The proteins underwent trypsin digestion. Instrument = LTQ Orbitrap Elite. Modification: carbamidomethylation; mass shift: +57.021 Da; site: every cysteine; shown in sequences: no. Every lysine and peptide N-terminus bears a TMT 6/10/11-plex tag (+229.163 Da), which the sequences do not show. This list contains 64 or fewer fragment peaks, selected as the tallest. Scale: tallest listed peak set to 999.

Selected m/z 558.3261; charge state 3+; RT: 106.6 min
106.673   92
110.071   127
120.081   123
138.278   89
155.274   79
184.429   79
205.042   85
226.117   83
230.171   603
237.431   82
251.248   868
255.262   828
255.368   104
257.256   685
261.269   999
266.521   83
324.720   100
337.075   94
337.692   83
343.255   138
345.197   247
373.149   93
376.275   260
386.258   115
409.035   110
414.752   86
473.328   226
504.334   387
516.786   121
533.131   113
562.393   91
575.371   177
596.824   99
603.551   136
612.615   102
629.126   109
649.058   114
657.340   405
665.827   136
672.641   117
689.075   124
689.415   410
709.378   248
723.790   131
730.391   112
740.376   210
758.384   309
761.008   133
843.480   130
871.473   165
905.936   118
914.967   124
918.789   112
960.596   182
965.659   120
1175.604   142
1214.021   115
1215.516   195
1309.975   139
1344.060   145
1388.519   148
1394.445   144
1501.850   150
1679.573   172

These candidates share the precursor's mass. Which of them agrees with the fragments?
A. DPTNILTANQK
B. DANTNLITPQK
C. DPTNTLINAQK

C, peptide DPTNTLINAQK.

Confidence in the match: 99%
Peak labels: 230.171 -> intact tag; 689.415 -> y4; 657.340 -> b4; 504.334 -> y2; 758.384 -> b5; 376.275 -> y1; 345.197 -> b1; 740.376 -> b5-H2O; 575.371 -> y3; 871.473 -> b6; 843.480 -> a6; 730.391 -> a5